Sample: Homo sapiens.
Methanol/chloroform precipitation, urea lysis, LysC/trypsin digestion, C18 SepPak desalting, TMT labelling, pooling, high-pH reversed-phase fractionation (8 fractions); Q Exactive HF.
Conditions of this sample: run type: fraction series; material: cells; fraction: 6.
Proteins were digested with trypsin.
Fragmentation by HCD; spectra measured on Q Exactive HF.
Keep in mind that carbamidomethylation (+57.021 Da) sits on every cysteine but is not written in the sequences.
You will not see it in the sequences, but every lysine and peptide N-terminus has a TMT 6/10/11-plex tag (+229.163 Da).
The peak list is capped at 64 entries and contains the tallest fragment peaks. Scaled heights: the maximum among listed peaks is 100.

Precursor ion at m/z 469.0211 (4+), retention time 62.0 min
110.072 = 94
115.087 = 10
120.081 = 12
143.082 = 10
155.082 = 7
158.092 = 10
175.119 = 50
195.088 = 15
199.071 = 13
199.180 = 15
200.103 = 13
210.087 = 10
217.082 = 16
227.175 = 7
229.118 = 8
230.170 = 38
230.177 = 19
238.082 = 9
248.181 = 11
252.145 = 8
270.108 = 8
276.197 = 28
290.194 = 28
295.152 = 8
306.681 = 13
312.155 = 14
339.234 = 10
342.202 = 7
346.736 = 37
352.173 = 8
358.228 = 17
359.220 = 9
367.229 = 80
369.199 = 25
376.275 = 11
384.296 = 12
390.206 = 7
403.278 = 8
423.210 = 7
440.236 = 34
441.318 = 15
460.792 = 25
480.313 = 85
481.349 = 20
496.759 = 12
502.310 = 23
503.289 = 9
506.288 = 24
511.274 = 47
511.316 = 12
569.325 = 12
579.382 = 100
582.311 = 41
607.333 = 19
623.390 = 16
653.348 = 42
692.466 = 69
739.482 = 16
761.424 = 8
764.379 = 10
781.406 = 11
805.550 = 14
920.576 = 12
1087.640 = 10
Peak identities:
y1 175.119
y3 369.199
y4 440.236
y5 511.274
y6 582.311
y7 653.348
y8 781.406
b1 367.229
b2 480.313
b3 579.382
b3(2+) 290.194
b4 692.466
b4(2+) 346.736
b5 805.550
b5(2+) 403.278
b6 920.576
b6(2+) 460.792
b7(2+) 511.316
y1-NH3 158.092
y2-NH3 295.152
y3-NH3 352.173
y4-NH3 423.210
y8-NH3 764.379
b7-H2O(2+) 502.310
a1 339.234
int. AA-CO 115.087
int. AA 143.082
int. GH 195.088
int. DT-H2O 199.071
int. LL-CO 199.180
int. AQ 200.103
int. DT 217.082
int. LL 227.175
int. LD 229.118
int. LLD 342.202
immonium H 110.072
intact tag 230.170
Possible sequences:
1) HLVLLDTAQAAAAGHR	0.99
Mods: only the fixed ones | Molecular formula: C79[13C]4H138N25[15N]O23 | Calculated mass: 1872.0533 Da | Stretches of unproven order: G14-H15